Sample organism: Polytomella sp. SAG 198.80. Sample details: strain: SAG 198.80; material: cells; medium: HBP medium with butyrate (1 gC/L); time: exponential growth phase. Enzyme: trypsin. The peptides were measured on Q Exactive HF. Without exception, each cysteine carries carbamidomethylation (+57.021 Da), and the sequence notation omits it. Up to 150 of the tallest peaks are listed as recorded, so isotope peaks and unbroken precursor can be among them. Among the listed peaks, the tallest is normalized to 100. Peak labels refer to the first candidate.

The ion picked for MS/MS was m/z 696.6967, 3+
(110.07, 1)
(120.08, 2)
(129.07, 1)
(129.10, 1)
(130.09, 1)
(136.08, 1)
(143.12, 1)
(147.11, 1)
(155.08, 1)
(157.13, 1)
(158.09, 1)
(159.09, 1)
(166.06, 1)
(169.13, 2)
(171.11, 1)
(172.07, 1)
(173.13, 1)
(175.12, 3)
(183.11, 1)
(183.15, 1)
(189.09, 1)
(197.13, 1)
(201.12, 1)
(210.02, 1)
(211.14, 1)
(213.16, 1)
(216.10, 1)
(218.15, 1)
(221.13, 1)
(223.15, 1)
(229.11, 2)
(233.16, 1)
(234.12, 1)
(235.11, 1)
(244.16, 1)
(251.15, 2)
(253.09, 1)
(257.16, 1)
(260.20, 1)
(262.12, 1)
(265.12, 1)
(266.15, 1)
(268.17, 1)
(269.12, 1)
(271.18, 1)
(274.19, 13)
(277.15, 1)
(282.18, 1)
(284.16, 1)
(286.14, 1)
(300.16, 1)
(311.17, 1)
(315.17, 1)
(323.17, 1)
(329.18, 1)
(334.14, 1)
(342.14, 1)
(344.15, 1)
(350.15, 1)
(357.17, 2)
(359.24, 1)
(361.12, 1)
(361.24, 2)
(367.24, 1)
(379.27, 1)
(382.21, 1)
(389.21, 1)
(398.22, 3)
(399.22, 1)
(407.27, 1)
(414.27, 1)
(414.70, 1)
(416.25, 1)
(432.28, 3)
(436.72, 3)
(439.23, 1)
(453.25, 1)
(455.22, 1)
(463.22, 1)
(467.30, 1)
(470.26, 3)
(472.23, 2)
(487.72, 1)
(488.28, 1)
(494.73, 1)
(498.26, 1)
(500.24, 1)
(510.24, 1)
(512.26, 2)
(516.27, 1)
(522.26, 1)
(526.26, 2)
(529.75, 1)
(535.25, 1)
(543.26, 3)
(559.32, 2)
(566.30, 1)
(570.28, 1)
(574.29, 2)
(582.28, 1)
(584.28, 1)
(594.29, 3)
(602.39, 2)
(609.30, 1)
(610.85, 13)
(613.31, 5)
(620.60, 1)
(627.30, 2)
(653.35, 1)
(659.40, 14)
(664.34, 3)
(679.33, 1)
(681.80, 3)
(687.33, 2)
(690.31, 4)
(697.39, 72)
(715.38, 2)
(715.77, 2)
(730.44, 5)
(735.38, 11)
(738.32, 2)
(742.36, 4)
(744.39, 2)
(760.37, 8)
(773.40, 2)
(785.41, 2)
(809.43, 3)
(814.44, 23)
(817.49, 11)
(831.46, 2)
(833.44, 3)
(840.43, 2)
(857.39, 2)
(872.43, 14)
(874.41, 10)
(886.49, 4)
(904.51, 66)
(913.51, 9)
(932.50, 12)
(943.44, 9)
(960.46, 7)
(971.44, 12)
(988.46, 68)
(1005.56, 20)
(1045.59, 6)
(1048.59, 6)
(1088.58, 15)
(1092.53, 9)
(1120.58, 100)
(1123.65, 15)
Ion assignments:
* 110.07 = imm. H
* 120.08 = imm. F
* 129.10 = y1-H2O
* 130.09 = y1-NH3
* 147.11 = y1
* 216.10 = internal-SAG
* 223.15 = a2
* 251.15 = b2
* 260.20 = y2
* 262.12 = internal-FGG
* 266.15 = internal-PVS-H2O
* 269.12 = internal-GNP
* 284.16 = internal-PVS
* 311.17 = internal-NPV
* 361.24 = y3
* 398.22 = b3
* 399.22 = b3 M+1
* 414.27 = y4-H2O
* 432.28 = y4
* 494.73 = b9^2+
* 510.24 = internal-FNTF
* 512.26 = b4
* 543.26 = b10^2+
* 584.28 = b11-NH3^2+
* 602.39 = y6
* 613.31 = b5
* 627.30 = b12-H2O^2+
* 659.40 = y7
* 730.44 = y8
* 742.36 = b6-H2O
* 760.37 = b6
* 857.39 = b8-NH3
* 874.41 = b8
* 886.49 = y10-H2O
* 904.51 = y10
* 960.46 = a9
* 971.44 = b9-NH3
* 988.46 = b9
Best match: LHFNTFGGNPVSSAGGLATLK
Reliability: firm
Modified residues: none | Chemical formula: C94H146N26O28 | Calculated mass: 2087.0800 Da | Share of listed intensity explained: 34% | Cleavages seen: 16 of 20 | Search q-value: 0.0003 | Observed mass: 2087.068 Da